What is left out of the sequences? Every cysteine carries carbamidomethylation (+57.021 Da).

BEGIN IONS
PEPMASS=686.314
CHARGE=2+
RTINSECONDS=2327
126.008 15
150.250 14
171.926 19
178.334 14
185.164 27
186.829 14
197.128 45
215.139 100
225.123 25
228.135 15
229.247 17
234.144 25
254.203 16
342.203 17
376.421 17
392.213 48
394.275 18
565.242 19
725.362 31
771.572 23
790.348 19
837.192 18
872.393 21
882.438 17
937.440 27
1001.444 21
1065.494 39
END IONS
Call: EIGAEM(+15.99)WFGTSK - confident
PTMs: oxidation on M6 | Theoretical neutral mass: 1370.6177 Da | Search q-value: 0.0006 | Source protein: histidine kinase (Fjoh_4193, A5FC73) | Location: 172-183 | Taxon: Flavobacterium johnsoniae | Measured neutral mass: 1370.613 Da | Order not fixed by the main ion series: E1-I2, G3-A4, W7-F8, G9-T10, S11-K12
Marked peaks:
a2 215.139
b2-H2O 225.123
y2 234.144
y4 392.213
y10++ 565.242
y6 725.362
y7 872.393
y8-CH4SO 937.440
y8 1001.444
y10-CH4SO 1065.494

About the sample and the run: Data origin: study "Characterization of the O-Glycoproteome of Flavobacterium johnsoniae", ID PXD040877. This one is from Flavobacterium johnsoniae UW101. Experimental condition: strain: UW101; extract: SDS-PAGE gel bands, trypsin digest. Digestion was done with trypsin. Mass spectrometer used: Orbitrap Fusion Lumos.